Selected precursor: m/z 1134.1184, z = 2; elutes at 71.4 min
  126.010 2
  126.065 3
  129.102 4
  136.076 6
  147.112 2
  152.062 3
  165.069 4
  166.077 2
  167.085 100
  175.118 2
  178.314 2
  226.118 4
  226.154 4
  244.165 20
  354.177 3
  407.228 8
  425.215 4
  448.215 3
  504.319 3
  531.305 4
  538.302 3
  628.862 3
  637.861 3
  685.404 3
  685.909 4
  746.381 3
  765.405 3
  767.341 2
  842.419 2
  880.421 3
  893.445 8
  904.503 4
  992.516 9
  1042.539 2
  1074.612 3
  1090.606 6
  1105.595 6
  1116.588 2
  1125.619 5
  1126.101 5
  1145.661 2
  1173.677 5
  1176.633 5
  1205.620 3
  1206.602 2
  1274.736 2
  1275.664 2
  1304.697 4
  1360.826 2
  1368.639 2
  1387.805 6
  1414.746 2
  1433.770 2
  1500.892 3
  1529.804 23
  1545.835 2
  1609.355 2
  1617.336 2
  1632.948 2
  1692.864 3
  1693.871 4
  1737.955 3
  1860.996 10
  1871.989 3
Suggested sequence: ARGFVPYIGIVTILMNDYPK (prob. 0.99)
Elemental formula: C107H167N25O27S; Observed mass: 2266.222 Da
Ion assignments: 147.112: y1 | 244.165: y2 | 407.228: y3 | 767.341: y6 | 880.421: y7 | 531.305: b5 | 904.503: b8 | 1074.612: b10 | 1173.677: b11 | 637.861: b12++ | 1387.805: b13 | 1500.892: b14 | 1860.996: b17 | 129.102: y1-H2O | 226.154: y2-H2O | 628.862: b12-H2O++ | 685.404: b13-H2O++ | 136.076: Imm-Y | 685.909: b13-H2O++ M+1

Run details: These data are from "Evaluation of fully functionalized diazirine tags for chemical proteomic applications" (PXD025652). Taxonomy: Homo sapiens. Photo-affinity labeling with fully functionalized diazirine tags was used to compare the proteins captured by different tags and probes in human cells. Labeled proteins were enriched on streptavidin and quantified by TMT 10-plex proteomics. The proteins were cleaved with trypsin. Fragmentation by HCD; spectra measured on Orbitrap Fusion Lumos.